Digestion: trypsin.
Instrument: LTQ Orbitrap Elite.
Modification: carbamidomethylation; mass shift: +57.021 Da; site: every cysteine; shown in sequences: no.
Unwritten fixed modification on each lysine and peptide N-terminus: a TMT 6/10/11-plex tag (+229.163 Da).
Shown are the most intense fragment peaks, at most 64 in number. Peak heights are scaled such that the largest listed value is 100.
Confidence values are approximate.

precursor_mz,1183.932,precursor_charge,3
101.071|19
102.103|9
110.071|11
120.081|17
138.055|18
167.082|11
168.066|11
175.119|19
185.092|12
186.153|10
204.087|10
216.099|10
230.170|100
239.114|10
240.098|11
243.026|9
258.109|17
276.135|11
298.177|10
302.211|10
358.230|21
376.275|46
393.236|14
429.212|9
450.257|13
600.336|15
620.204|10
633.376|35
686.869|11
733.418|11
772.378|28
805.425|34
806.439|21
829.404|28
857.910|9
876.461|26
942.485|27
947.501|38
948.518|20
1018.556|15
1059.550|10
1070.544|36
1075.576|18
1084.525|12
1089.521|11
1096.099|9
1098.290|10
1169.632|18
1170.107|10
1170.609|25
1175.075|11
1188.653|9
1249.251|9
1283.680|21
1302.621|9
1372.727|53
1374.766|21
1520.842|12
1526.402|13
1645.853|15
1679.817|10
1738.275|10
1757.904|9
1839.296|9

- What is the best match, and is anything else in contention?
  QGGQGDGIQVNSQFQQEFPSLQAAGDQEK
Probability correct: 99%

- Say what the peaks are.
  376.275: y1
633.376: y3
805.425: y5
876.461: y6
947.501: y7
1188.653: y9
1372.727: y11
686.869: y11^2+
358.230: b1
600.336: b4
772.378: b6
829.404: b7
942.485: b8
1070.544: b9
167.082: internal-PS-H2O
185.092: internal-PS
216.099: internal-SQ
240.098: internal-QE-H2O
258.109: internal-QE
276.135: internal-QF
298.177: internal-PSL
429.212: internal-QVNS
101.071: Imm-Q
120.081: Imm-F
230.170: whole tag

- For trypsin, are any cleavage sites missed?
  No, none.

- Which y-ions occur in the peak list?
  y1, y3, y5, y6, y7, y9 and y11.

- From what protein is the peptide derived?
  Proline-rich coiled-coil 2C (Prrc2c, A0ABK0LXS5), residues 126 to 154; number of other genes with the same peptide: 1.